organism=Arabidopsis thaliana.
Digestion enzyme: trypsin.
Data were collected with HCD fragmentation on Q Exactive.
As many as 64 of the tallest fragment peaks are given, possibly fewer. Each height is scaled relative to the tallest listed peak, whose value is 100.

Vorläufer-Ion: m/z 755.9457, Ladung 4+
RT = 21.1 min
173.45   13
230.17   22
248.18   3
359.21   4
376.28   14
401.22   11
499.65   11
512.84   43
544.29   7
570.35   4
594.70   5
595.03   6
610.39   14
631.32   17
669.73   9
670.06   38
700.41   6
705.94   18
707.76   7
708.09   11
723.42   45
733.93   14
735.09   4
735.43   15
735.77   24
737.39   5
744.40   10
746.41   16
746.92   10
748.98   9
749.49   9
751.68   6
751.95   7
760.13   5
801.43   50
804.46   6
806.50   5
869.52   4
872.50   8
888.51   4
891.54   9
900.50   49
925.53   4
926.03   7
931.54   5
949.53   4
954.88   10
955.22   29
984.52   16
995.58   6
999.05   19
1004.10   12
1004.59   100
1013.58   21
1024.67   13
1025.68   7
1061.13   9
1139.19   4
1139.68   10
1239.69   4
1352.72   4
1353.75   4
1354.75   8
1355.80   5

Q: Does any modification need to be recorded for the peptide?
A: Yes - a TMT 6/10/11-plex tag on the N-terminus, a TMT 6/10/11-plex tag on K14, deamidation on N15, a TMT 6/10/11-plex tag on K17 and a TMT 6/10/11-plex tag on K20.

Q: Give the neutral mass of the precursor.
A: Evaluating 4 × (m/z − 1.00728) gives 3019.754 Da.

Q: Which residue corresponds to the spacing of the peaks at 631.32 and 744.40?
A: Subtraction gives 113.08, which matches the residue mass of leucine or isoleucine (L/I) (113.08).

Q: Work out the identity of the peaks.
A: 376.28 (y1 +K[TMT6plex]) | 610.39 (y3 +PH) | 1024.67 (y5 +GK[TMT6plex]) | 512.84 (y5++) | 1139.68 (y6 +N[Deamidated]) | 570.35 (y6++) | 748.98 (y7++ +K[TMT6plex]) | 499.65 (y7+++) | 806.50 (y8++ +D) | 891.54 (y10++ +GI) | 594.70 (y10+++) | 1004.59 (y12++ +PE) | 670.06 (y12+++) | 1061.13 (y13++ +I) | 707.76 (y13+++) | 1139.19 (y15++ +GV) | 359.21 (b1 +[TMT6plex]-E) | 544.29 (b3 +GQ) | 631.32 (b4 +S) | 744.40 (b5 +I) | 801.43 (b6 +G) | 900.50 (b7 +V) | 1013.58 (b8 +I) | 1239.69 (b10 +PE) | 999.05 (b15++) | 804.46 (b17+++ +GK[TMT6plex]) | 995.58 (b8-H2O) | 872.50 (a7) | 751.68 (p-NH3++++) | 230.17 (tag ion) | 595.03 (y10+++ iso1) | 708.09 (y13+++ iso1)

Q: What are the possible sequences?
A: [TMT6plex]-EGQSIGVIPEGIDK[TMT6plex]N[Deamidated]GK[TMT6plex]PHK[TMT6plex] [0.99]

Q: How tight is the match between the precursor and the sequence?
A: m/z (calc) = 755.9442; error = +2.0 ppm.

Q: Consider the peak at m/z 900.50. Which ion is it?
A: The annotation at m/z 900.50 is b7, which stands for the first 7 residues (EGQSIGV), charge 1+.